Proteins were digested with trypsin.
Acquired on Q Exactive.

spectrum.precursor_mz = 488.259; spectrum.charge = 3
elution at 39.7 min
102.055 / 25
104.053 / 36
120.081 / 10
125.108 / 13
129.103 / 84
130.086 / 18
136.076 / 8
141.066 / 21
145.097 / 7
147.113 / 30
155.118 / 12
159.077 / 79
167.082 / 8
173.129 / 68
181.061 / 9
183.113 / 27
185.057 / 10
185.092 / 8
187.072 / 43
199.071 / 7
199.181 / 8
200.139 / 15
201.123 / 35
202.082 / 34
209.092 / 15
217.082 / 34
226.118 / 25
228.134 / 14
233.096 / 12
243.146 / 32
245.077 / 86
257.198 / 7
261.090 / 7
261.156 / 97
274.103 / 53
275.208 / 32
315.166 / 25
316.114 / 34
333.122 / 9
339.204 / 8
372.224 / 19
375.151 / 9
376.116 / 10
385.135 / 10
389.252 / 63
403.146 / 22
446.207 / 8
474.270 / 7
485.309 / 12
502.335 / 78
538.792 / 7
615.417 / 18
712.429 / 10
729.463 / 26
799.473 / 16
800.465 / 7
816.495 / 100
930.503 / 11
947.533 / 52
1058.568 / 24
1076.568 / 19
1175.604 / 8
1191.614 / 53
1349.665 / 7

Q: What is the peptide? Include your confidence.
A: LSADEMSNILNKK - 99%

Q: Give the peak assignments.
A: imm(E) 102.055; imm(M) 104.053; y1-H2O 129.103; y1-NH3 130.086; internal SA-H2O 141.066; y1 147.113; internal SA 159.077; a2 173.129; b2-H2O 183.113; internal AD 187.072; internal NI-CO 200.139; b2 201.123; internal SN 202.082; internal DE-CO 217.082; internal NI 228.134; internal EM-CO 233.096; internal NK 243.146; internal DE 245.077; y2-H2O 257.198; internal EM 261.090; internal SAD 274.103; y2 275.208; internal SNI 315.166; internal ADE 316.114; internal MSN 333.122; y3-NH3 372.224; internal DEM 376.116; y3 389.252; internal SADE 403.146; internal MSNI 446.207; y8 2+ 474.270; y4-NH3 485.309; y4 502.335; y9 2+ 538.792; y5 615.417; y6-NH3 712.429; y6 729.463; y7-NH3 799.473; y7 816.495; y8-NH3 930.503; y8 947.533; y9-H2O 1058.568; y9 1076.568; y10 1191.614; y12 1349.665